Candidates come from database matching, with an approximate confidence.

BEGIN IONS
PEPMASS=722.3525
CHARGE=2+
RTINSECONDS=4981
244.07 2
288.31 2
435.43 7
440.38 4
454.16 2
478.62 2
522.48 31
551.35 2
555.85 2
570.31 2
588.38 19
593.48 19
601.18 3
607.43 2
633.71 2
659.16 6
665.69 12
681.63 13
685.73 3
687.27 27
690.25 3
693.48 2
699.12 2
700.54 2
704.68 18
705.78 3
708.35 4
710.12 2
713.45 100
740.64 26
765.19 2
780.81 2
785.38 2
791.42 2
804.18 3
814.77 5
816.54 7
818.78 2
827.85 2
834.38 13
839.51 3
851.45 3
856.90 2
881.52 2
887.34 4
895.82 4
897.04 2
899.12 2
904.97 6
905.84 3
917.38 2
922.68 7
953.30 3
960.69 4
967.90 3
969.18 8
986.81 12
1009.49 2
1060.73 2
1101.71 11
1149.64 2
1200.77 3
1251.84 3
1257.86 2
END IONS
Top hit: QDVDM(ox)VFASFIR
Match probability: 99%
Could also be: none in contention
Modified residues: oxidation on M5
Calculated mass: 1442.6864 Da
Bonds covered: 8 of 11
Organism: Homo sapiens
Neutral mass: 1442.690 Da
Termini: one end was not made by the enzyme
Stretches of unproven order: Q1-D2, M5-V6, I11-R12
Fragment annotation: 288.31: y2+; 435.43: y3+; 440.38: b4-H2O+; 522.48: y4+; 588.38: b5-NH3+; 593.48: y5+; 601.18: y10++; 713.45: parent-H2O++; 740.64: y6+; 834.38: b7-NH3+; 851.45: b7+; 922.68: b8+; 986.81: y8+; 1101.71: y9+; 1200.77: y10+; 1251.84: b11-H2O+

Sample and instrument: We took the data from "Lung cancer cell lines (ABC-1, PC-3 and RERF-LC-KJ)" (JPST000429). Organism: Homo sapiens. Sample details: strain: PC-3; material: cells; health: lung adenocarcinoma. Proteins were subjected to digestion with trypsin. Precursors were fragmented using CID; instrument: LTQ Orbitrap. The fragment scans are low resolution (about ±0.5 m/z).